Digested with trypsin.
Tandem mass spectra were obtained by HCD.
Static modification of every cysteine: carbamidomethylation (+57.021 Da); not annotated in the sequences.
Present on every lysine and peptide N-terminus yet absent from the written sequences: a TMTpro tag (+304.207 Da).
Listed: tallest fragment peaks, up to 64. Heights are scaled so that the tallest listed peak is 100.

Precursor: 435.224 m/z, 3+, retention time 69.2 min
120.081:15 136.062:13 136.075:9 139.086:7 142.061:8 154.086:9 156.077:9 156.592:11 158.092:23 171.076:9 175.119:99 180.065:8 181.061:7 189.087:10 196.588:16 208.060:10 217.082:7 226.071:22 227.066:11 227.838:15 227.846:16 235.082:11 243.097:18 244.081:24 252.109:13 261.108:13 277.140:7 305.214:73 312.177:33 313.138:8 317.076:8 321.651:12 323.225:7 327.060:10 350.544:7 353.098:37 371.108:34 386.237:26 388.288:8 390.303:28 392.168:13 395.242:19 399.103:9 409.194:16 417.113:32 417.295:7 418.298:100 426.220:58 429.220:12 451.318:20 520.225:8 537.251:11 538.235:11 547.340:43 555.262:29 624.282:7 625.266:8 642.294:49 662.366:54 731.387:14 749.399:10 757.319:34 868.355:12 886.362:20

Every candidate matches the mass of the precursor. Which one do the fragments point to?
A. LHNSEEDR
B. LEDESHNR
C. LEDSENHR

Answer: C

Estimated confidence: very high, 99%
Matched peaks: y1+ = 175.12, y2+ = 312.18, y2++ = 156.59, y3+ = 426.22, y4+ = 555.26, y5+ = 642.29, y5++ = 321.65, y6+ = 757.32, y7+ = 886.36, b1+ = 418.30, b2+ = 547.34, b3+ = 662.37, b4+ = 749.40, y1-NH3+ = 158.09, y3-NH3+ = 409.19, y4-H2O+ = 537.25, y4-NH3+ = 538.24, y5-H2O+ = 624.28, y5-NH3+ = 625.27, y5-NH3++ = 313.14, y7-H2O+ = 868.36, b4-H2O+ = 731.39, a1+ = 390.30, precursor-H2O+++ = 429.22, internal SE-CO = 189.09, internal SE = 217.08, internal NH = 252.11, tag ion = 305.21